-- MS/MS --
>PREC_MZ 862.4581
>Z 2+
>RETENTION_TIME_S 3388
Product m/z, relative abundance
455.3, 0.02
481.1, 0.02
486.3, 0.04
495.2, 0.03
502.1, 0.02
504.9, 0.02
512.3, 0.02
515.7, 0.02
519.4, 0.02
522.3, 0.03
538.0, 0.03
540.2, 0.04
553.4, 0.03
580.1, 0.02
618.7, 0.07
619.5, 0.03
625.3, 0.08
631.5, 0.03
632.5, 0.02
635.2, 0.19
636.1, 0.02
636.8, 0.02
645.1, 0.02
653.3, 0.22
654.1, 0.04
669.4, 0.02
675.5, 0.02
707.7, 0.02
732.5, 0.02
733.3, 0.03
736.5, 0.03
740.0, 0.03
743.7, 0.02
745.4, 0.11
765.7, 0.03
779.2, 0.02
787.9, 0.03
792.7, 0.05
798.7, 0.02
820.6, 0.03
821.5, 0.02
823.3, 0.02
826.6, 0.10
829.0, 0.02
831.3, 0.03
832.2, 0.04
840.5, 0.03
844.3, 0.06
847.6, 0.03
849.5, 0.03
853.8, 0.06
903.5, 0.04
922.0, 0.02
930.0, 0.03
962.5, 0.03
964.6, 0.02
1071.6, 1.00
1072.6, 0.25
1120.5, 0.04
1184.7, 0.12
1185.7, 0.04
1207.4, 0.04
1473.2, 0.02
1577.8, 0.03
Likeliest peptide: YATGFIPAGLELC[+57.0215]LAK [probable]
Chemical formula: C80H126N18O22S; Calculated mass: 1722.9015 Da; Mass error: +0.1 ppm; Backbone bonds with an ion: 7 of 15
Interpreted peaks: [(733.3, "y6"), (903.5, "y8"), (1071.6, "y10"), (1184.7, "y11"), (745.4, "y14^2"), (540.2, "b5"), (653.3, "b6"), (1120.5, "b11"), (1577.8, "b15"), (522.3, "b5-18"), (635.2, "b6-18"), (732.5, "b7-18"), (625.3, "a6"), (636.1, "b6-18 iso1"), (654.1, "b6 iso1"), (1072.6, "y10 iso1"), (1185.7, "y11 iso1")]

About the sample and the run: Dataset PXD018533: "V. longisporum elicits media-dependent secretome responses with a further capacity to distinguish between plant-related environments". The material is from Verticillium longisporum. Sample details: strain: Vl43; material: culture supernatant (exoproteome); medium: simulated xylem medium; time: 4 days in test medium after 4 days pre-culture. Proteins were digested with trypsin. Spectra were recorded on LTQ Orbitrap Velos using CID fragmentation. Fragment m/z values are accurate only to about 0.5.